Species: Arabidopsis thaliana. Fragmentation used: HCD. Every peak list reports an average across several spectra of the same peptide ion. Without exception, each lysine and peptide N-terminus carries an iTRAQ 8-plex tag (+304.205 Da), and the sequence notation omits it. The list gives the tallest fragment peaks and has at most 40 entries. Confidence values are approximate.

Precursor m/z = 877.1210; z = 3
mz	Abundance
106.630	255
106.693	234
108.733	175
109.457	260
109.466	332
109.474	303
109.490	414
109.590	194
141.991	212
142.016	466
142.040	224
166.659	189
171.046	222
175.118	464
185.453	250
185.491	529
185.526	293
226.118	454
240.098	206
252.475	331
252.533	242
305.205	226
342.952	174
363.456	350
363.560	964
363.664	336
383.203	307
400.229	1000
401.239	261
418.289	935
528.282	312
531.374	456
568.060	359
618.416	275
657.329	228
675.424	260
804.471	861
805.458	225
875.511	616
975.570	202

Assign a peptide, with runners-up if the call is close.
1. LLSGEAVSSSPQQQQQEQPQR	99%

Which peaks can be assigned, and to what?
175.118 -> y1, 400.229 -> y3, 528.282 -> y4, 657.329 -> y5, 418.289 -> b1, 531.374 -> b2, 618.416 -> b3, 675.424 -> b4, 804.471 -> b5, 875.511 -> b6, 383.203 -> y3-NH3, 401.239 -> y3 isotope

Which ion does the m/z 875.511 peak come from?
What appears at m/z 875.511 is b6, namely the first 6 residues (LLSGEA), charge 1+.